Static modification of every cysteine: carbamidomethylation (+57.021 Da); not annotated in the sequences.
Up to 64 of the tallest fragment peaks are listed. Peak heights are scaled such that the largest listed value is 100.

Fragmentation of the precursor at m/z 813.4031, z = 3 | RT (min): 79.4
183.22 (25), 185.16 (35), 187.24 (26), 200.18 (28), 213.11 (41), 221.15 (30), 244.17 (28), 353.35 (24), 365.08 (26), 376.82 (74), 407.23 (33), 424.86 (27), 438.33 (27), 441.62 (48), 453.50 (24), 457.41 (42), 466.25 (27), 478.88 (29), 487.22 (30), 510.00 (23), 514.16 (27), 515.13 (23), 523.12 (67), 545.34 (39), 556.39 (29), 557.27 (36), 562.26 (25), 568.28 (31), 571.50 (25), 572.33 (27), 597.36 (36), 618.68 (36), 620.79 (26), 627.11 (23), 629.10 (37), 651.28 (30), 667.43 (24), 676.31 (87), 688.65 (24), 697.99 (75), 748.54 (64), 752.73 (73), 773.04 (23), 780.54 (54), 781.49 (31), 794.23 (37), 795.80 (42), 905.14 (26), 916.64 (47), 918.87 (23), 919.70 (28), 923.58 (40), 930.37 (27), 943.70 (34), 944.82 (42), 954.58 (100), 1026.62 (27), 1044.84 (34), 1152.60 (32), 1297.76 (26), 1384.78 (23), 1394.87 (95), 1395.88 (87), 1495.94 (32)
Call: RKGDPLLYTPDEVDYMDVSPK
How sure: 99%
Backbone bonds with an ion: 11 of 20
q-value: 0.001
From protein: DNA-directed RNA polymerase subunit beta (rpoB, Q9RVV9)
Organism: Deinococcus radiodurans
Observed mass: 2437.187 Da
Stretches of unproven order: R1-D4, P5-L6, E12-V13, D14-Y15, D17-S19, P20-K21
Ions assigned: 954.58 -> y8; 1394.87 -> y12; 676.31 -> y6; 1395.88 -> y12 13C; 697.99 -> y12++; 523.12 -> b9++; 748.54 -> y13++; 780.54 -> b7; 457.41 -> b4; 545.34 -> y5; 629.10 -> b11++; 1044.84 -> b9; 943.70 -> b8; 1495.94 -> y13; 781.49 -> b7 13C; 244.17 -> y2; 1026.62 -> b9-H2O; 1297.76 -> y11; 571.50 -> b10++; 667.43 -> b6

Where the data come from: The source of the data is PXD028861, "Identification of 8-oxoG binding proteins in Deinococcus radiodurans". Sampled organism(s): Deinococcus radiodurans R1 = ATCC 13939 = DSM 20539. The protease here was trypsin. Precursors were fragmented using HCD. The fragment scans are low resolution (about ±0.5 m/z).